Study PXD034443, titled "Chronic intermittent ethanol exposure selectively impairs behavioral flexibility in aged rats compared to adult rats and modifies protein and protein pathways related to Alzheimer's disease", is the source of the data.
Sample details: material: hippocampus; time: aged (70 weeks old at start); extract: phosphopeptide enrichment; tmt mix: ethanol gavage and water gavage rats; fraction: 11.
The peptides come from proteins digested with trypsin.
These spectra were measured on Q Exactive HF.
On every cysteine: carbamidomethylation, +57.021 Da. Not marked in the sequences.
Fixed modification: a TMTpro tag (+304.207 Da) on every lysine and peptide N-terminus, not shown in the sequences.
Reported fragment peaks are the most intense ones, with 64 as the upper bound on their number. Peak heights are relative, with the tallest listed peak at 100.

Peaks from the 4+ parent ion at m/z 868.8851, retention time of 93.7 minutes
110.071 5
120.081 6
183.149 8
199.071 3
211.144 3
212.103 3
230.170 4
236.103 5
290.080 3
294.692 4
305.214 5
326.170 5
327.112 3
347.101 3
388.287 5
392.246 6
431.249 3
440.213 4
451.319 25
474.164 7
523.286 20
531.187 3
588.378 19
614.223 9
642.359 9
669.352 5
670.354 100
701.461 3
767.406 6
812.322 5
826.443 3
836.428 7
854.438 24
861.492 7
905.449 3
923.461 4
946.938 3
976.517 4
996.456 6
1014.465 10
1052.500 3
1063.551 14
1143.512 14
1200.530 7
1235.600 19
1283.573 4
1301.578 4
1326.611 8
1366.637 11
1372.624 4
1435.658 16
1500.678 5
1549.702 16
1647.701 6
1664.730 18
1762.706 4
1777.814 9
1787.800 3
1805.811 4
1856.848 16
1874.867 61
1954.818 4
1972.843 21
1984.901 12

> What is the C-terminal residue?
K, that is, lysine.

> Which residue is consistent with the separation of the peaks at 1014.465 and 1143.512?
The distance between the peaks is 129.047, which fits the residue mass of glutamate (E), 129.043.

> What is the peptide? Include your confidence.
SMFPSCEGTAQPLDNS[Phospho]MGDSDCLHK (0.99)

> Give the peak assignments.
  451.32 y1
  588.38 y2
  294.69 y2^2
  701.46 y3
  861.49 y4
  431.25 y4^2
  976.52 y5
  1063.55 y6
  1235.60 y8
  1366.64 y9
  1762.71 y12
  1972.84 y14
  392.25 b1
  523.29 b2
  670.35 b3
  767.41 b4
  854.44 b5
  1014.47 b6
  1143.51 b7
  1200.53 b8
  1301.58 b9
  1372.62 b10
  1500.68 b11
  1435.66 y10-H3PO4
  1549.70 y11-H3PO4
  1664.73 y12-H3PO4
  1777.81 y13-H3PO4
  1874.87 y14-H3PO4
  1954.82 y14-H2O
  836.43 b5-H2O
  996.46 b6-H2O
  1283.57 b9-H2O
  642.36 a3
  826.44 a5
  183.15 PL-CO internal
  211.14 PL internal
  290.08 CE internal
  326.17 PLD internal
  347.10 CEG internal
  440.21 PLDN internal
  474.16 PSCE internal
  531.19 PSCEG internal
  110.07 immonium H
  120.08 immonium F
  305.21 tag ion

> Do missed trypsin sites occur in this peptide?
None.

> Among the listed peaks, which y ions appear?
y1, y2, y3, y4, y5, y6, y8, y9, y12 and y14.